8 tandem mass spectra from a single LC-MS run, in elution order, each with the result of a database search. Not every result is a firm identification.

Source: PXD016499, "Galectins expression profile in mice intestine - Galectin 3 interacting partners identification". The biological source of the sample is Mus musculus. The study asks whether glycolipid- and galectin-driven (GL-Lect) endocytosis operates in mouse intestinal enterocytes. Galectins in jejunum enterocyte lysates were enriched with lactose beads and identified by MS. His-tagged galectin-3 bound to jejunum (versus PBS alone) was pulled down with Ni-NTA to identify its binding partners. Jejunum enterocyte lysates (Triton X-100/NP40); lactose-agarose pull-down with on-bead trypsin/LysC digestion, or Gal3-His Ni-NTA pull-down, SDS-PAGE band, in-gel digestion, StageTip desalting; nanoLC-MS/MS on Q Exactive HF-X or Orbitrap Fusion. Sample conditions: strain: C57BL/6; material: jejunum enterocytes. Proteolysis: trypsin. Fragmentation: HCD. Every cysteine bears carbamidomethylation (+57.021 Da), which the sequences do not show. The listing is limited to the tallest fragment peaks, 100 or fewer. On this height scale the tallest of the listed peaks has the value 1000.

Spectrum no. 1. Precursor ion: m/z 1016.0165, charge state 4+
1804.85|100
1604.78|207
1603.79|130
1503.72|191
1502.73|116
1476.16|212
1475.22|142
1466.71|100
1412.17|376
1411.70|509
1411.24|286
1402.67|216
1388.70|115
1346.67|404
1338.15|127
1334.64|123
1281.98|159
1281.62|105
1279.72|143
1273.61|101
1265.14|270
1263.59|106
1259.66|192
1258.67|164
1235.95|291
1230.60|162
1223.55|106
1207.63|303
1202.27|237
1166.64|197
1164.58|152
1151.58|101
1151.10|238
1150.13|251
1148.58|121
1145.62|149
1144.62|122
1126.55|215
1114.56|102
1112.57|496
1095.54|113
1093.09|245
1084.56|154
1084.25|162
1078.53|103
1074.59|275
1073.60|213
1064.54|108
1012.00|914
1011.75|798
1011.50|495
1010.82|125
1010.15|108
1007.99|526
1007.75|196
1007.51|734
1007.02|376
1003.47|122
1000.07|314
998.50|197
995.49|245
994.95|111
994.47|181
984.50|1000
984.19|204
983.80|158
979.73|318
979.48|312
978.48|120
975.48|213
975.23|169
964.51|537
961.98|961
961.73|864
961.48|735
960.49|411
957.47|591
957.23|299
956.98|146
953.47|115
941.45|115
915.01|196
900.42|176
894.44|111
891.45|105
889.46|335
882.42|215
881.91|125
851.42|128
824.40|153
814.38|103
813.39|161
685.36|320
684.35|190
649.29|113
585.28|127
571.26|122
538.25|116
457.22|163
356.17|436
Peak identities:
| m/z | ion |
|---|---|
| 961.98 | y33++++ 13C2 |
| 1012.00 | p-NH3++++ 13C |
| 961.73 | y33++++ 13C |
| 1011.75 | p-NH3++++ |
| 961.48 | y33++++ |
| 964.51 | y8 |
| 1112.57 | b10 |
| 1011.50 | p-H2O++++ |
| 356.17 | b3 |
| 1346.67 | y23++ |
| 685.36 | b12++ |
| 1000.07 | y17++ |
| 1207.63 | y21++ |
| 1235.95 | y32+++ |
| 1265.14 | y22++ |
| 1150.13 | y20++ |
| 995.49 | b9-H2O |
| 1093.09 | y19++ |
| 1202.27 | y31+++ |
| 1402.67 | y24-NH3++ |
| 1126.55 | y29+++ |
| 882.42 | b8-H2O |
| 915.01 | y15++ |
| 684.35 | b6 |
| 900.42 | b8 |
| 457.22 | b4 |
| 813.39 | b7 |
| 1084.56 | y19-NH3++ |
| 824.40 | b14++ |
| 1475.22 | y25++ |
| 851.42 | y7 |
| 1338.15 | y23-NH3++ |
| 881.91 | b15++ |
| 571.26 | b5 |
| 538.25 | y4 |
| 1095.54 | b10-NH3 |
| 1466.71 | y25-NH3++ |
ID: FAHTNIESLVKEYDDNGEGITIFRPLHLANKFEDK (secure, 99%)

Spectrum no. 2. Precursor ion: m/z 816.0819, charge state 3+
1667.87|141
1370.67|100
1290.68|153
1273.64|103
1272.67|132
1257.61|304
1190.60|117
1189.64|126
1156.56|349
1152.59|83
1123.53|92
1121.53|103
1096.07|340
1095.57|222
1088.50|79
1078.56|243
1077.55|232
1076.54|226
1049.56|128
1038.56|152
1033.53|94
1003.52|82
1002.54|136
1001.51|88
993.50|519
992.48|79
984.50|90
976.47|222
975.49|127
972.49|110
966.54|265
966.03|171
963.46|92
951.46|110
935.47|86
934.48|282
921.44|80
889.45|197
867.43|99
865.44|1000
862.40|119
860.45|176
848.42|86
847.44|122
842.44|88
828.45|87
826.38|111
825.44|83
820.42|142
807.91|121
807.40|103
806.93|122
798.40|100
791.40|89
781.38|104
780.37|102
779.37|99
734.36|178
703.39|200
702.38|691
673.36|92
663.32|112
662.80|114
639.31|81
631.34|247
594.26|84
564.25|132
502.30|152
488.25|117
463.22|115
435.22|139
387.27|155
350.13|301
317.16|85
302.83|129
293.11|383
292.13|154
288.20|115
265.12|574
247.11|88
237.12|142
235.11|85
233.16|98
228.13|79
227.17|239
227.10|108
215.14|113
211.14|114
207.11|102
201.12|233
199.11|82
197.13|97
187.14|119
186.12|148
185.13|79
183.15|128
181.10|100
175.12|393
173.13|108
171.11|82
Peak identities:
| m/z | ion |
|---|---|
| 865.44 | y7 |
| 702.38 | y6 |
| 265.12 | a2 |
| 993.50 | y8 |
| 175.12 | y1 |
| 293.11 | b2 |
| 1156.56 | y9 |
| 1257.61 | y10 |
| 350.13 | b3 |
| 631.34 | y5 |
| 227.17 | int(IL) |
| 201.12 | int(SI) |
| 1077.55 | y19++ |
| 1076.54 | b10 |
| 976.47 | y8-NH3 |
| 387.27 | y3 |
| 292.13 | int(YQ) |
| 1290.68 | b12 |
| 502.30 | y4 |
| 186.12 | int(GK) |
| 1667.87 | y14 |
| 435.22 | a4 |
| 1272.67 | b12-H2O |
| 975.49 | y8-H2O |
| 1189.64 | b11 |
| 187.14 | int(LT-CO) |
| 488.25 | y8-H2O++ |
| 463.22 | b4 |
| 288.20 | y2 |
| 215.14 | int(LT) |
| 173.13 | int(SI-CO) |
| 1273.64 | b12-NH3 |
| 207.11 | int(YA-CO) |
| 779.37 | b7 |
| 197.13 | int(LT-H2O) |
| 963.46 | b9 |
| 791.40 | b14++ |
| 935.47 | a9 |
| 848.42 | y7-NH3 |
| 235.11 | int(YA) |
| 317.16 | int(MGK) |
| 594.26 | b5 |
| 171.11 | int(GL) |
ID: YEGLMGKPSILTYQYAEDVIR (secure, 99%)

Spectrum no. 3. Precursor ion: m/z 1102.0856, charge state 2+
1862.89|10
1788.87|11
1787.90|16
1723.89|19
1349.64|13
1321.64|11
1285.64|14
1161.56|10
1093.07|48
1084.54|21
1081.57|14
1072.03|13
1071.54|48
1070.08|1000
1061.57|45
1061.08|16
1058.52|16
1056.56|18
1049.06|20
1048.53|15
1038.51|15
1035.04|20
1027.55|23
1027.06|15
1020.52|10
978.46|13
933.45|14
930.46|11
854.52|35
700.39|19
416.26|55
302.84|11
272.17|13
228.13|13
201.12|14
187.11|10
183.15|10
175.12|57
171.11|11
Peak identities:
| m/z | ion |
|---|---|
| 1070.08 | p-CH4SO++ |
| 175.12 | y1 |
| 416.26 | y4 |
| 1093.07 | p-H2O++ |
| 854.52 | y8 |
| 700.39 | y12++ |
| 1787.90 | b15 |
| 933.45 | b8 |
| 1349.64 | b11 |
ID: YGVNQLEEM(+15.99)LRPLVEAGLR (probable, 90%)

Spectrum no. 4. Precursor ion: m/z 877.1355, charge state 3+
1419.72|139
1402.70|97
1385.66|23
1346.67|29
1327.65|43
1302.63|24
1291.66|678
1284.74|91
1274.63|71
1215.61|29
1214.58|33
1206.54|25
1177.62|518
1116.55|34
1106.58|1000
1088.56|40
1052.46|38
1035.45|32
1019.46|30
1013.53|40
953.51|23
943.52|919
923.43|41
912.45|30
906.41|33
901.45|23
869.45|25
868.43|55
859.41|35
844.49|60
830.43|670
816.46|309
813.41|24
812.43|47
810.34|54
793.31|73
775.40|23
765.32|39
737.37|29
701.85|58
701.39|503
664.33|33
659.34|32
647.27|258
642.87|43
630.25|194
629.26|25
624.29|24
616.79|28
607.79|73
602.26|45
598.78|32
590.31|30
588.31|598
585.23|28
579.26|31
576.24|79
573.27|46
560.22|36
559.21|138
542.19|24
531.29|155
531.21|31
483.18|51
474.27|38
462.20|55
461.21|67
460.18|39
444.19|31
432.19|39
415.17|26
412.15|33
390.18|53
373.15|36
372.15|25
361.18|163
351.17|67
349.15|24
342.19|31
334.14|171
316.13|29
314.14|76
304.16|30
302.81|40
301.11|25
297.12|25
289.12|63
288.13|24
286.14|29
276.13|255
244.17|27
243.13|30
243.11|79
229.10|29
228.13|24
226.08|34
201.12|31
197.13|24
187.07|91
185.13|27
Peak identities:
| m/z | ion |
|---|---|
| 1284.74 | y12 |
| 607.79 | b12-H2O++ |
| 844.49 | y8 |
| 573.27 | b11++ |
| 1327.65 | b13-H2O |
| 642.87 | y12++ |
| 1214.58 | b12-H2O |
| 664.33 | b13-H2O++ |
| 912.45 | b8-H2O |
| 616.79 | b12++ |
| 775.40 | b7-H2O |
ID: AVAWLHDHAGSSIPMLVQAANSLLK (uncertain, 60%)
Likely interfering peptide: DAFQNAYLELGGLGER (2+), giving b2 187.07, y2 304.16, b3 334.14, y3 361.18, b4 462.20, y4 474.27, y5 531.29, b5 576.24, y6 588.31, b6 647.27, y7 701.39, y8 830.43, b8 923.43, y9 943.52, b9 1052.46, y10 1106.58, y11 1177.62, y12 1291.66, y13 1419.72

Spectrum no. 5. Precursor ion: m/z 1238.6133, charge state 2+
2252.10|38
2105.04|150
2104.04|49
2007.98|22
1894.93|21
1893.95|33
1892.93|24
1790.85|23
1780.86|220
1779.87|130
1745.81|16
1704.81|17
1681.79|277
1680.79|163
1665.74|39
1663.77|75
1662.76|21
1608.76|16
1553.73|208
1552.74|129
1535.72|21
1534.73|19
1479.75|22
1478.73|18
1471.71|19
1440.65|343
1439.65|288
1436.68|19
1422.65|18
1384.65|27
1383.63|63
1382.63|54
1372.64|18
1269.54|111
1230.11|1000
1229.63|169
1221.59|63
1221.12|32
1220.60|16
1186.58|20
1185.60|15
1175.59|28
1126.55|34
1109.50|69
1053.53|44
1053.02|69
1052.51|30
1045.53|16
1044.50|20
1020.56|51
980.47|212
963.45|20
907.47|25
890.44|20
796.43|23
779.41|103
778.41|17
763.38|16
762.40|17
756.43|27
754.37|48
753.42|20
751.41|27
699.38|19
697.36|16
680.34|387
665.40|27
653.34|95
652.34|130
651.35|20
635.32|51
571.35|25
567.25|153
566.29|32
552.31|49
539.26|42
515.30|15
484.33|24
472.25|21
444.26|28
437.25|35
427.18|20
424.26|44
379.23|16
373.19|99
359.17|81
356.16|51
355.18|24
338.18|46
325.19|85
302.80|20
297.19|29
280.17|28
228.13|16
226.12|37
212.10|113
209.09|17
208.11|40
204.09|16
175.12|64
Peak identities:
| m/z | ion |
|---|---|
| 1230.11 | p-NH3++ |
| 680.34 | b6-NH3 |
| 1440.65 | y12 13C |
| 1439.65 | y12 |
| 1681.79 | y14 13C |
| 980.47 | y8 |
| 1680.79 | y14 |
| 567.25 | b5-NH3 |
| 1779.87 | y15 |
| 1552.74 | y13 |
| 212.10 | int(PN) |
| 1269.54 | y10 |
| 779.41 | b7-NH3 |
| 373.19 | b3 |
| 325.19 | int(PNI) |
| 359.17 | int(FPN) |
| 1663.77 | y14-NH3 |
| 1109.50 | y9 |
| 1053.02 | y18++ 13C |
| 175.12 | y1 |
| 1383.63 | y11 13C |
| 1382.63 | y11 |
| 635.32 | y5-H2O |
| 356.16 | b3-NH3 |
| 1020.56 | b9-NH3 |
| 552.31 | int(PNIVQ) |
| 2104.04 | y18 |
| 754.37 | y6 |
| 338.18 | y2 |
| 424.26 | int(PNIV) |
| 208.11 | b2-H2O |
| 226.12 | b2 |
| 437.25 | y3 |
| 566.29 | y4 |
| 1052.51 | y18++ |
| 665.40 | int(PNIVQL) |
| 907.47 | b8-NH3 |
| 1892.93 | y16 |
| 355.18 | b3-H2O |
| 796.43 | b7 |
| 1479.75 | b13-NH3 |
| 1535.72 | y13-NH3 |
| 1662.76 | y14-H2O |
| 472.25 | int(FPNI) |
| 890.44 | y15++ |
| 963.45 | y8-NH3 |
| 1534.73 | y13-H2O |
| 1478.73 | b13-H2O |
| 778.41 | b7-H2O |
| 209.09 | b2-NH3 |
| 1704.81 | b15-H2O |
| 228.13 | int(NI) |
| 697.36 | b6 |
ID: QPFPNIVQLGLCEPETSEVYR (secure, 99%)

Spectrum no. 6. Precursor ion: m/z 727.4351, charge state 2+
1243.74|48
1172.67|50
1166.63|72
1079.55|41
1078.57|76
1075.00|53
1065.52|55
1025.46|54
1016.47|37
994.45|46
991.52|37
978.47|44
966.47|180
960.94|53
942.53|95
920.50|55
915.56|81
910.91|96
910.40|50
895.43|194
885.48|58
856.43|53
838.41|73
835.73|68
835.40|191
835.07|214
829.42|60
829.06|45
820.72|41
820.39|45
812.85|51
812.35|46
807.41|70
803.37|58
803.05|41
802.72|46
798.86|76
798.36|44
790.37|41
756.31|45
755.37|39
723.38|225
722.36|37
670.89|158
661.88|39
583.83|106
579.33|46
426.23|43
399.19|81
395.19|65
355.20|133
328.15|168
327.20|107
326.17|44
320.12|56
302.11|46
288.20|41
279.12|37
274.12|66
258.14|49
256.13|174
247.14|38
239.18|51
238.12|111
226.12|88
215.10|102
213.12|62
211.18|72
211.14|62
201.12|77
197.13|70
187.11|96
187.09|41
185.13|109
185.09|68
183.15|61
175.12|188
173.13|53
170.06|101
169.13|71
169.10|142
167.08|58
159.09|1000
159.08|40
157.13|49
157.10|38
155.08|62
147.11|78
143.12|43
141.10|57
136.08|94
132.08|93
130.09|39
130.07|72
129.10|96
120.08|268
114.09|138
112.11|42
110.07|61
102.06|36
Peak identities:
| m/z | ion |
|---|---|
| 670.89 | y13++ |
| 129.10 | y1-H2O |
| 915.56 | y8 |
| 147.11 | y1 |
| 1078.57 | b11-NH3 |
| 211.14 | b2 |
| 183.15 | a2 |
| 1172.67 | y11 |
| 1243.74 | y12 |
| 426.23 | b5 |
| 130.09 | y1-NH3 |
| 661.88 | y13-H2O++ |
ID: IPASGISQILDLVK (probable, 90%)

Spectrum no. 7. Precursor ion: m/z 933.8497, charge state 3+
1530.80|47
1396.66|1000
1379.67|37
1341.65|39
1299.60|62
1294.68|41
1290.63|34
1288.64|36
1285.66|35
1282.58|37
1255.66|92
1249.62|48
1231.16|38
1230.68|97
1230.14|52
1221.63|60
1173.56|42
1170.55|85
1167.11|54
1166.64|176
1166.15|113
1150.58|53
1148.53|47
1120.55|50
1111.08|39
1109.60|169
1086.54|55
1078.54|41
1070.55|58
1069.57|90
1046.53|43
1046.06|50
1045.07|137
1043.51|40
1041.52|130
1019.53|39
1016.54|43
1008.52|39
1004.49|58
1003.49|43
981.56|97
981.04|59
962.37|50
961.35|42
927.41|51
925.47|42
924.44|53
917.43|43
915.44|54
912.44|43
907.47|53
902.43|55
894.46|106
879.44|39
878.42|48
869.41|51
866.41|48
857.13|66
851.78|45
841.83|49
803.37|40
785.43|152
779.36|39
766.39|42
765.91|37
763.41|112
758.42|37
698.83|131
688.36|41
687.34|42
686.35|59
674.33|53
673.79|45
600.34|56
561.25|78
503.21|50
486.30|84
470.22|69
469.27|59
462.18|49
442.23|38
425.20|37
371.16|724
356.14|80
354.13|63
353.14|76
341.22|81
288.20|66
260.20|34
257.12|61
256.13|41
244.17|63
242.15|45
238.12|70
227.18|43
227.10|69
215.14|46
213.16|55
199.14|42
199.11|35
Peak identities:
| m/z | ion |
|---|---|
| 1109.60 | y21++ |
| 785.43 | y8 |
| 1045.07 | y20++ |
| 1166.15 | y22++ |
| 1255.66 | y12 |
| 1069.57 | y10 |
| 341.22 | b3 |
| 1221.63 | y23-NH3++ |
| 981.04 | y18++ |
| 469.27 | b4 |
| 213.16 | b2 |
| 1530.80 | y14 |
| 1016.54 | y19++ |
| 765.91 | y14++ |
| 1285.66 | y24-NH3++ |
ID: VIQQLEGAFALVFKSVHFPGQAVGTR (probable, 90%)

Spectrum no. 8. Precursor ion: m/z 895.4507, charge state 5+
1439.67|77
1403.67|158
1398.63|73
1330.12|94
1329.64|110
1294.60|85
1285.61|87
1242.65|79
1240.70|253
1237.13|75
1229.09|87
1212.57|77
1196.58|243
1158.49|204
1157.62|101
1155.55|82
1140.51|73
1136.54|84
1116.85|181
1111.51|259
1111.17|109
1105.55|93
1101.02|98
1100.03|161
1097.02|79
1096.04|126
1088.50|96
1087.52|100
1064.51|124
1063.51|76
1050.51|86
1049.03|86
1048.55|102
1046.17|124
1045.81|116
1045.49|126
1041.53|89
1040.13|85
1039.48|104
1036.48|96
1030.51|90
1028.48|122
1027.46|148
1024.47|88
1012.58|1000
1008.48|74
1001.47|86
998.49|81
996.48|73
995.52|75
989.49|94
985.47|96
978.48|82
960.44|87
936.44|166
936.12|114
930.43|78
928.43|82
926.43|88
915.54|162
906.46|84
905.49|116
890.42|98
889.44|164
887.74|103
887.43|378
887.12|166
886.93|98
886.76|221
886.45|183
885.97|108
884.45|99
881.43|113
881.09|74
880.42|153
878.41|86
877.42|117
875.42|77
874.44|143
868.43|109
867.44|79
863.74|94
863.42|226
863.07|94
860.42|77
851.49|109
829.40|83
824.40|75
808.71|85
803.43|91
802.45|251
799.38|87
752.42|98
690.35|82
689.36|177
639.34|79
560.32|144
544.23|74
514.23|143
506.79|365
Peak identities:
| m/z | ion |
|---|---|
| 1012.58 | y8 |
| 506.79 | y8++ |
| 1240.70 | y10 |
| 802.45 | y6 |
| 886.76 | b23+++ |
| 1158.49 | b9 |
| 1116.85 | b30+++ |
| 689.36 | y5 |
| 915.54 | y7 |
| 1100.03 | b19++ |
| 1027.46 | b8 |
| 560.32 | y4 |
| 514.23 | b8++ |
| 1045.49 | b28+++ |
| 1064.51 | b18++ |
| 1329.64 | b23++ |
| 863.07 | b22+++ |
| 1285.61 | b22-NH3++ |
| 808.71 | b21+++ |
| 978.48 | b26+++ |
| 930.43 | b16-H2O++ |
| 1212.57 | b21++ |
| 1140.51 | b9-H2O |
ID: ELSHHEFFMPGLVDTHIHAPQYAFAGSNVDLPLLEWLNK (probable, 90%)